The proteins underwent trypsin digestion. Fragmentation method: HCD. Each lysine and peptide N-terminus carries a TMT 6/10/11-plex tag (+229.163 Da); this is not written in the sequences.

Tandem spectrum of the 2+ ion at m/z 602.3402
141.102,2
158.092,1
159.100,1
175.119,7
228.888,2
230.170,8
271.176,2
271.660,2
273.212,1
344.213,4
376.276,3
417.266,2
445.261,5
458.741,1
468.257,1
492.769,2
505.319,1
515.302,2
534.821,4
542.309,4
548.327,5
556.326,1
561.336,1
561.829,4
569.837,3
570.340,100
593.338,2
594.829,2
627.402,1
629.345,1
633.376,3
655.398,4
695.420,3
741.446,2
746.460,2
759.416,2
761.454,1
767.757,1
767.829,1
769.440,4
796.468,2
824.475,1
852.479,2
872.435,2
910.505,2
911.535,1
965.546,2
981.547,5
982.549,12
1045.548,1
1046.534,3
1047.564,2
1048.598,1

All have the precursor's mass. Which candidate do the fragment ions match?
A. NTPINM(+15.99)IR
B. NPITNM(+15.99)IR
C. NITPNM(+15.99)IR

A (NTPINM(+15.99)IR). Matching b and y ions: 7 for A, 4 for B and 4 for C.

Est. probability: 0.99
Fragment ions:
- y1-NH3, 158.092
- y1, 175.119
- whole tag, 230.170
- y2-NH3, 271.176
- b1, 344.213
- a2, 417.266
- b2, 445.261
- b3, 542.309
- prec-CH4SO(2+), 570.340
- prec-H2O(2+), 593.338
- a4, 627.402
- b4, 655.398
- y6-CH4SO, 695.420
- a5, 741.446
- y6, 759.416
- b5, 769.440
- y7-CH4SO, 796.468
- b6-CH4SO, 852.479